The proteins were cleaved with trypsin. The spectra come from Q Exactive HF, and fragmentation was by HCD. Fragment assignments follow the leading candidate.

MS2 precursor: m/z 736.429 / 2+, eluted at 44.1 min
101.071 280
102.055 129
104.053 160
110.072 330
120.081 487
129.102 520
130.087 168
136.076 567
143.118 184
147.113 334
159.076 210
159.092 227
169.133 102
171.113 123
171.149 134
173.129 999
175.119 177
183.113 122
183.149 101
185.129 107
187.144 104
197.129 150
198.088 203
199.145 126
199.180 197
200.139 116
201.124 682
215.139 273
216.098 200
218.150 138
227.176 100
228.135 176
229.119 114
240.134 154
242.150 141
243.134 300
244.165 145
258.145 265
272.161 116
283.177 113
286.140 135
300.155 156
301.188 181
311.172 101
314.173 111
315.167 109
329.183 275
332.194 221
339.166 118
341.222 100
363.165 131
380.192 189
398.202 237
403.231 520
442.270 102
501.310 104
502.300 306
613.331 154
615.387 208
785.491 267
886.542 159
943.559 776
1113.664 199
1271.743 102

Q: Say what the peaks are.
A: 129.102: y1-H2O | 130.087: y1-NH3 | 143.118: int LG-CO | 147.113: y1 | 159.076: int GT | 171.113: int LG | 173.129: a2 | 183.113: b2-H2O | 198.088: int GTG-H2O | 199.180: int LL-CO | 200.139: y2-H2O | 201.124: b2 | 216.098: int GTG | 218.150: y2 | 227.176: int LL | 228.135: int GIG | 240.134: b3-H2O | 258.145: b3 | 272.161: int LGT | 315.167: y3-NH3 | 329.183: int LGTG | 332.194: y3 | 398.202: b5-H2O | 403.231: y4 | 502.300: y5 | 615.387: y6 | 785.491: y8 | 886.542: y9 | 943.559: y10 | 1113.664: y12 | 1271.743: y14

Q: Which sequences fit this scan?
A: SLGTGIGTGLLVANAK
Confidence: very high, 99%

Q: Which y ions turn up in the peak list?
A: y1, y2, y3, y4, y5, y6, y8, y9, y10, y12 and y14.

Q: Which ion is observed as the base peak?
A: Peak m/z 173.129 -> a2: the first 2 residues (SL), charge 1+, minus CO.

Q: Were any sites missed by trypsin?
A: None were missed.

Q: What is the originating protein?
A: Leu/Val/Ile amino-acid permease (BAP2, P38084), residues 104 to 119; the same sequence is also encoded elsewhere (other genes: 1).